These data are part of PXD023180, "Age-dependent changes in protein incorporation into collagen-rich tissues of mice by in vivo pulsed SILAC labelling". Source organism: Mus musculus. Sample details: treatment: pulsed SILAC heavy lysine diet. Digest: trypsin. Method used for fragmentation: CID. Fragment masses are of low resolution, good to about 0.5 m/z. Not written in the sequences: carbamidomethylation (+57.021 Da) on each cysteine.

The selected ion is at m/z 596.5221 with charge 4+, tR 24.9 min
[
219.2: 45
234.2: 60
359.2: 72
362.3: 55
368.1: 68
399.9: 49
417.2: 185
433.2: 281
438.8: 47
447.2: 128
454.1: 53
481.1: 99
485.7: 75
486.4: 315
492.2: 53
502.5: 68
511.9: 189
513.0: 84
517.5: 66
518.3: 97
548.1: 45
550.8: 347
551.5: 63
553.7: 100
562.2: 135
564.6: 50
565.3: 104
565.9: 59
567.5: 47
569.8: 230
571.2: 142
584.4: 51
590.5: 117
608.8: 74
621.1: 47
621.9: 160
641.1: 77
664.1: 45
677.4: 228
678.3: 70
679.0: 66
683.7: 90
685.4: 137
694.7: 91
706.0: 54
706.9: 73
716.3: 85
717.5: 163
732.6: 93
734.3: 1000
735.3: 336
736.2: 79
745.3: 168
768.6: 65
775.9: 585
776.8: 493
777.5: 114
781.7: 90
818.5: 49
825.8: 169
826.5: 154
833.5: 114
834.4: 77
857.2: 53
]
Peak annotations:
ion	m/z
y7	734.3
b14++	775.9
b15+++	550.8
y7 iso1	735.3
y4	433.2
b16+++	569.8
y6	677.4
y8++	417.2
b15++	825.8
b13-H2O++	685.4
y5	562.2
y8	833.5
y15+++	553.7
b13++	694.7
y7-H2O	716.3
y8 iso1	834.4
y6 iso1	678.3
y2	234.2
y3	362.3
Assignment: HQGVM[Oxidation]VGM[Oxidation]GQKDSYVGDEAQSK, 70%; something unlisted, 30%